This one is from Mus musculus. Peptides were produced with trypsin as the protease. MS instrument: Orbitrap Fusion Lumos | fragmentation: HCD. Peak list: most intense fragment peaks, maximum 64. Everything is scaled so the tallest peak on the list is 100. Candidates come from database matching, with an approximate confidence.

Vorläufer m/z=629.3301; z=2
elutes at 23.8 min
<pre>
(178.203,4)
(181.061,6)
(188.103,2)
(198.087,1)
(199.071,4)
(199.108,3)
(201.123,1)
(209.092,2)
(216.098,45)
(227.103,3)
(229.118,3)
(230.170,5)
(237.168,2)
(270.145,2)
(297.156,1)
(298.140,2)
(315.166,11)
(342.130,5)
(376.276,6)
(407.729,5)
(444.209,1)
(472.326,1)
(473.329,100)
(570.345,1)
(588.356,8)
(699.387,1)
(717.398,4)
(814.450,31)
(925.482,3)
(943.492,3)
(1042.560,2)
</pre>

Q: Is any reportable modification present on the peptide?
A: Yes, record a TMT 6/10/11-plex tag on K9.

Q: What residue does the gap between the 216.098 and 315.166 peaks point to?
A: The separation is 99.068, consistent with valine (V) at residue mass 99.068.

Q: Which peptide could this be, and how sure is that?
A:
- SQVEPEDPK[TMT6plex] (99%)

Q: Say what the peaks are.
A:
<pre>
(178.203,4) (none)
(181.061,6) (none)
(188.103,2) (a2)
(198.087,1) (b2-H2O)
(199.071,4) (b2-NH3)
(199.108,3) (EP-CO internal)
(201.123,1) (VE-CO internal)
(209.092,2) (EP-H2O internal)
(216.098,45) (b2)
(227.103,3) (EP internal)
(229.118,3) (VE internal)
(230.170,5) (tag ion)
(237.168,2) (none)
(270.145,2) (none)
(297.156,1) (b3-H2O)
(298.140,2) (b3-NH3)
(315.166,11) (b3)
(342.130,5) (PED internal)
(376.276,6) (y1)
(407.729,5) (y5++)
(444.209,1) (b4)
(472.326,1) (none)
(473.329,100) (y2)
(570.345,1) (y3-H2O)
(588.356,8) (y3)
(699.387,1) (y4-H2O)
(717.398,4) (y4)
(814.450,31) (y5)
(925.482,3) (y6-H2O)
(943.492,3) (y6)
(1042.560,2) (y7)
</pre>